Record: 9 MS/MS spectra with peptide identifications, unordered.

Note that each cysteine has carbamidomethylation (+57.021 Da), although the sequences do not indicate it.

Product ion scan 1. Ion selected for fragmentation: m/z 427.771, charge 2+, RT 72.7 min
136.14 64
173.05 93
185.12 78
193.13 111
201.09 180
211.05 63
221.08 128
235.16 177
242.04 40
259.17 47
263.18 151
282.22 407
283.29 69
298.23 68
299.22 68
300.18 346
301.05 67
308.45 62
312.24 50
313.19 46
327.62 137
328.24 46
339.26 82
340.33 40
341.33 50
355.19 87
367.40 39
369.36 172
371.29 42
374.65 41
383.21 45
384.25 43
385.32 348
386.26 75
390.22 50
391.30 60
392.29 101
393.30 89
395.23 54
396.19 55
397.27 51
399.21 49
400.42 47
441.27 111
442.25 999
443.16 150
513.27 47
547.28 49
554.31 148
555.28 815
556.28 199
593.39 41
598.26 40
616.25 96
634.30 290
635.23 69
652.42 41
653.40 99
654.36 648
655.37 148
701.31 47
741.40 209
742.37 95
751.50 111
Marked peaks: y1 (185.12); y2 (298.23); y3 (385.32); y4 (442.25); y5 (555.28); y6 (654.36); y6++ (327.62); y7 (741.40); b2 (201.09); b3 (300.18); b3-H2O (282.22); b4-H2O (395.23); b7-H2O (652.42); a2 (173.05); y3 M+1 (386.26); y4 M+1 (443.16); y5 M+1 (556.28); y6 M+1 (655.37); y7 M+1 (742.37)
ID: LSVIGSIR(+10.01)
Chance of being right: 99%
Modifications: a heavy SILAC label on R8

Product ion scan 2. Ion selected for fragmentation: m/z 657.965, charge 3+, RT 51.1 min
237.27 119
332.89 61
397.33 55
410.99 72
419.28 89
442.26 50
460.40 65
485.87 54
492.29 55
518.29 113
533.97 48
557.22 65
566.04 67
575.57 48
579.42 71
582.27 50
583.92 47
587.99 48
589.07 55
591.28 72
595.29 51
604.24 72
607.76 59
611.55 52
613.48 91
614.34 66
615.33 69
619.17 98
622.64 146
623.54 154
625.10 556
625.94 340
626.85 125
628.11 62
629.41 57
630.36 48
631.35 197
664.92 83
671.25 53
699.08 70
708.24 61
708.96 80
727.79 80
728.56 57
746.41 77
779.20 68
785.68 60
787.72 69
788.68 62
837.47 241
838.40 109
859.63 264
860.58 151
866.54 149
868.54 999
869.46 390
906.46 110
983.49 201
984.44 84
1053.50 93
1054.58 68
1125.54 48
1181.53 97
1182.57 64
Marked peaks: y3 (419.28); y4 (518.29); y5 (631.35); y6 (746.41); y7 (906.46); y8 (1053.50); y10 (1181.53); y10++ (591.28); y12++ (708.24); y14++ (868.54); y15+++ (625.10); b4 (557.22); b8++ (460.40); b11++ (671.25); b12++ (727.79); b10++ or y5-H2O (613.48); y8 M+1 (1054.58); y10 M+1 (1182.57)
ID: VHCCPHGAFCDLVHTR(+6.02)
Chance of being right: 99%
Modifications: a heavy SILAC label on R16

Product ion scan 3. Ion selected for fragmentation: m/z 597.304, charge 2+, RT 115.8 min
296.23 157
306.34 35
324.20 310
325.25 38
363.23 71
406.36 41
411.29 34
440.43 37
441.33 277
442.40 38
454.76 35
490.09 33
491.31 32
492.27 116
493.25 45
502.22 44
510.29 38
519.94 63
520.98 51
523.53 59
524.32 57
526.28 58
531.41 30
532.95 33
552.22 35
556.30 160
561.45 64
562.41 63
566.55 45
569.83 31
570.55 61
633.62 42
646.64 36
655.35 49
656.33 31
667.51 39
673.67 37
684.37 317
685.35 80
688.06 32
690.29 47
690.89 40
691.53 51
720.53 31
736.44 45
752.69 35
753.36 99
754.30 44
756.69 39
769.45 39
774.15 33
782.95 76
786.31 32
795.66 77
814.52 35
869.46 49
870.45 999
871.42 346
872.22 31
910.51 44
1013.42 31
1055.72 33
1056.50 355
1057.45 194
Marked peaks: y3 (441.33); y4 (556.30); y5 (684.37); y6 (870.45); y7 (1056.50); b2 (324.20); b3 (510.29); b5 (753.36); b7 (1013.42); b3-H2O (492.27); a2 (296.23); y3 M+1 (442.40); b3-H2O M+1 (493.25); y5 M+1 (685.35); b5 M+1 (754.30); y6 M+1 (871.42); y7 M+1 (1057.45)
ID: HWWQDLFR(+6.02)
Chance of being right: 99%
Modifications: a heavy SILAC label on R8

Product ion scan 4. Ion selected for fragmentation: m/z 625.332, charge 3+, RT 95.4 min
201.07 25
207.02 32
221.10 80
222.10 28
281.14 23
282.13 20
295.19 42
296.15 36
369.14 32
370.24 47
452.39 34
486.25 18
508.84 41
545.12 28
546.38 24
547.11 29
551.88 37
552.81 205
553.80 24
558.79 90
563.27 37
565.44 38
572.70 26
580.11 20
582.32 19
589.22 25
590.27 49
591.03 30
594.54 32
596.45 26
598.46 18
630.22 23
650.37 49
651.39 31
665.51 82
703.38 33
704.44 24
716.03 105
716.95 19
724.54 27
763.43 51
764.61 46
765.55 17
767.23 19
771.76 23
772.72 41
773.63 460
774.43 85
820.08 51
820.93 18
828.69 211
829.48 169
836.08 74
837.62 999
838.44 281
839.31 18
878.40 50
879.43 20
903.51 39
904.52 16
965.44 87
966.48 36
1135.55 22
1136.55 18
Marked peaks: y6 (703.38); y8 (903.51); y8++ (452.39); y9++ (508.84); y10++ (565.44); y12++ (665.51); y13++ (716.03); y14++ (773.63); y15++ (837.62); y15+++ (558.79); b2 (201.07); b5 (545.12); y15-H2O++ (828.69); y15-H2O+++ (552.81); y8 M+1 (904.52)
ID: SLQDTAELLSLENHPAK(+8.01)
Chance of being right: 99%
Modifications: a heavy SILAC label on K17

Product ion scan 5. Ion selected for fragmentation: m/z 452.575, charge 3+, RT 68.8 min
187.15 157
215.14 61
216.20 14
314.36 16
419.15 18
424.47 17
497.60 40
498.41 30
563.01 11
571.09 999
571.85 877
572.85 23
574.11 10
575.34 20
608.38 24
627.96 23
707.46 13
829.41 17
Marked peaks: y8++ (497.60); y9++ (571.09); y10++ (627.96); b2 (215.14); a2 (187.15)
ID: TIFFK(+4.03)DDGNYK(+4.03)
Chance of being right: 99%
Modifications: a SILAC label on K5 and a SILAC label on K11

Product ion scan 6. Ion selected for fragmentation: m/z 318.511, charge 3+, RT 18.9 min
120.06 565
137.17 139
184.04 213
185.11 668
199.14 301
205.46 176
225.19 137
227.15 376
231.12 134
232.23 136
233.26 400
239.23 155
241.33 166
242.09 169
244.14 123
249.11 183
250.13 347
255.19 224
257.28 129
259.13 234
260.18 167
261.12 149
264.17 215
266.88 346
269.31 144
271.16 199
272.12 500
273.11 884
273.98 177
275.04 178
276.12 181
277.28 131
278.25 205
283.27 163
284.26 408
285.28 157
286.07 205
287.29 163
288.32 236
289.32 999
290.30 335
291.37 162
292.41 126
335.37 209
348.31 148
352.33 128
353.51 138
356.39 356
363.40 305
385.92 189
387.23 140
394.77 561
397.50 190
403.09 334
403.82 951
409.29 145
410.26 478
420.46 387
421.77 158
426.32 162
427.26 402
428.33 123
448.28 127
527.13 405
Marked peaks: y1 (185.11); y3 (427.26); y6++ (403.82); b2 (284.26); b4 (527.13); b4++ (264.17); imm F (120.06); y3 M+1 (428.33)
ID: FK(+8.01)NELER(+10.01)
Chance of being right: 95%
Modifications: a heavy SILAC label on K2 and a heavy SILAC label on R7

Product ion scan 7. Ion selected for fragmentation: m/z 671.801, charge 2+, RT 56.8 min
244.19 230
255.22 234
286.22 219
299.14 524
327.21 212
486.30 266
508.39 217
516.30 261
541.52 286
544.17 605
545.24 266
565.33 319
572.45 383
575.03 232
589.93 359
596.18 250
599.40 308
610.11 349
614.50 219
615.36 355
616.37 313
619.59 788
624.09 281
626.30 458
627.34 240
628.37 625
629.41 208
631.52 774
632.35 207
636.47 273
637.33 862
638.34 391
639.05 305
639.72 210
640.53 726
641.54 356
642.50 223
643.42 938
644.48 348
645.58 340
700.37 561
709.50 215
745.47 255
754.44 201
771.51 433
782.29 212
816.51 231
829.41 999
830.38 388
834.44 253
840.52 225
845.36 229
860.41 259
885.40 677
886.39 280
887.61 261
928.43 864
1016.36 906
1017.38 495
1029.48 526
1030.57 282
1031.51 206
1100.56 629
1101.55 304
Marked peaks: y2 (286.22); y4 (544.17); y5 (643.42); y6 (771.51); y7 (885.40); y8 (1016.36); b2 (327.21); b4 (572.45); b5 (700.37); b7 (928.43); y6-NH3 (754.44); b6-NH3 (782.29); a2 (299.14); y4 M+1 (545.24); y5 M+1 (644.48); y7 M+1 (886.39); y8 M+1 (1017.38)
ID: YYMNQVEETR(+10.01)
Chance of being right: 99%
Modifications: a heavy SILAC label on R10

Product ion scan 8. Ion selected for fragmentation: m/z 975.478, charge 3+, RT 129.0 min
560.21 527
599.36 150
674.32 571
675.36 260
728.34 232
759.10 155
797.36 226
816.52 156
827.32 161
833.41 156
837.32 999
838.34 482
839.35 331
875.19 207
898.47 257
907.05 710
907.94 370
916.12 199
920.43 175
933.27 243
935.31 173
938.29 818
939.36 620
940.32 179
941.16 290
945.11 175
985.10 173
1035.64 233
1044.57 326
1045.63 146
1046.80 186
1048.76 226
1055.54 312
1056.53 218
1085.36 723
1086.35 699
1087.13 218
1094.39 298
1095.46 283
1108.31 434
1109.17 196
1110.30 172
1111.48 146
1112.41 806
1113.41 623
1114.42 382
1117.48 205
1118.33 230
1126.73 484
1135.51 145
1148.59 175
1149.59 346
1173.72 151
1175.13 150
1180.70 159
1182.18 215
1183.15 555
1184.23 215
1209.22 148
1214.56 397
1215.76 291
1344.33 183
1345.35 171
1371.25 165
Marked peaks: y4 (560.21); y5 (674.32); y6 (837.32); y7 (938.29); y8 (1085.36); y9 (1214.56); y15++ (907.05); y18++ (1055.54); y20++ (1148.59); b10 (1112.41); b19++ (1044.57); b21++ (1183.15); b7-H2O (797.36); b10-H2O (1094.39); b18-H2O++ (985.10); b19-H2O++ (1035.64); b17++ or y7-H2O (920.43); y5 M+1 (675.36); y6 M+1 (838.34); y7 M+1 (939.36); b10 M+1 (1113.41)
ID: EK(+8.01)YSIGEPTVPSTLAEEFTYNPFMR(+10.01)
Chance of being right: 90%
Modifications: a heavy SILAC label on K2 and a heavy SILAC label on R25

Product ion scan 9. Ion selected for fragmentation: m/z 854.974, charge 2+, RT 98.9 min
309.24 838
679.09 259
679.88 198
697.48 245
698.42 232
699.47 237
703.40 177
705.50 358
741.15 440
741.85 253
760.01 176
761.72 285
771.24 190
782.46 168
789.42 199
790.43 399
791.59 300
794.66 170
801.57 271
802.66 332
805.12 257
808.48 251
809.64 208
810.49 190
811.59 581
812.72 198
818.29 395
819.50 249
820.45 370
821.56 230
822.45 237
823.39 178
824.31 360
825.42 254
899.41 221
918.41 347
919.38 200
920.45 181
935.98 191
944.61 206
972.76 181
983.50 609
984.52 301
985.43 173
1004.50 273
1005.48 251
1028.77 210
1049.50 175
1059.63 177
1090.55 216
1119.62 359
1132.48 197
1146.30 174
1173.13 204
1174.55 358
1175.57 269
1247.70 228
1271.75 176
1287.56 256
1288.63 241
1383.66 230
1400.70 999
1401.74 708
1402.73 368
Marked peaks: y3 (309.24); y7 (705.50); y8 (820.45); y9 (983.50); y10 (1119.62); y11 (1247.70); b7 (1004.50); b9 (1174.55); b10 (1287.56); b11 (1400.70); b11-NH3 (1383.66); y8 M+1 (821.56); y9 M+1 (984.52); b9 M+1 (1175.57); b10 M+1 (1288.63); b11 M+1 (1401.74)
ID: WFQQK(+8.01)YDGIILPGK(+8.01)
Chance of being right: 99%
Modifications: a heavy SILAC label on K5 and a heavy SILAC label on K14

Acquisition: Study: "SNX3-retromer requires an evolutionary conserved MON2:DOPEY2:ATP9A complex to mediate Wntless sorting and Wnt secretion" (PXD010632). The sample was sourced from Homo sapiens. The protease used was trypsin. Note that the data were acquired on LTQ Orbitrap Velos with CID fragmentation. Fragment masses are of low resolution, good to about 0.5 m/z.